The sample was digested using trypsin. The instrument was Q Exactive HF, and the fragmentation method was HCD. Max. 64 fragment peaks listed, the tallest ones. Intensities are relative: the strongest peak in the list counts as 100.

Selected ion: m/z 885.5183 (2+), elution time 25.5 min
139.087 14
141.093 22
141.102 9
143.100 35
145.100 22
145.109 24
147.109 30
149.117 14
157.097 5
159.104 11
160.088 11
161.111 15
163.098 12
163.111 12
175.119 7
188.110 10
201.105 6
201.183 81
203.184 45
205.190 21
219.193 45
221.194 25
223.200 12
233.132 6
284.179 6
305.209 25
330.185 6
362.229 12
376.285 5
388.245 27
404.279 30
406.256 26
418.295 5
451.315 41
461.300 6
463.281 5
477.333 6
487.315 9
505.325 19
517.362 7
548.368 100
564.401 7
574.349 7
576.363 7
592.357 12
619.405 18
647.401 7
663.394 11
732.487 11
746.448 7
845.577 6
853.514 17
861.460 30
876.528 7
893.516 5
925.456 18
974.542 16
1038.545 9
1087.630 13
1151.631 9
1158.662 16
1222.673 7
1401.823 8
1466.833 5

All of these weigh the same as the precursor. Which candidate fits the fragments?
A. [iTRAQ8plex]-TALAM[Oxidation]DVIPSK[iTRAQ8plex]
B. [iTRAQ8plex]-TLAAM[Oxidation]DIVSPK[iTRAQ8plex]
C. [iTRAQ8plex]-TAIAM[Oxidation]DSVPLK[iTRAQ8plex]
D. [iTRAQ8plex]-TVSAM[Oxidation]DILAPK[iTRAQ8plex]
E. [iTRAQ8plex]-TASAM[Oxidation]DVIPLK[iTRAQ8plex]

Answer: D ([iTRAQ8plex]-TVSAM[Oxidation]DILAPK[iTRAQ8plex]). A count of matched b and y ions gives 2 for A, 4 for B, 3 for C, 12 for D and 3 for E.

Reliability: 0.99
Assigned peaks: y2 at 548.368, y1 at 451.315, b6-CH4SO at 861.460, b1 at 406.256, whole tag at 305.209, b2 at 505.325, b6 at 925.456, y3 at 619.405, p-CH4SO^2 at 853.514, b9-CH4SO at 1158.662, b7-CH4SO at 974.542, b8-CH4SO at 1087.630, b3 at 592.357, b4 at 663.394, y4 at 732.487, b2-H2O at 487.315, b7 at 1038.545, b8 at 1151.631, b3-H2O at 574.349, y5 at 845.577, a2 at 477.333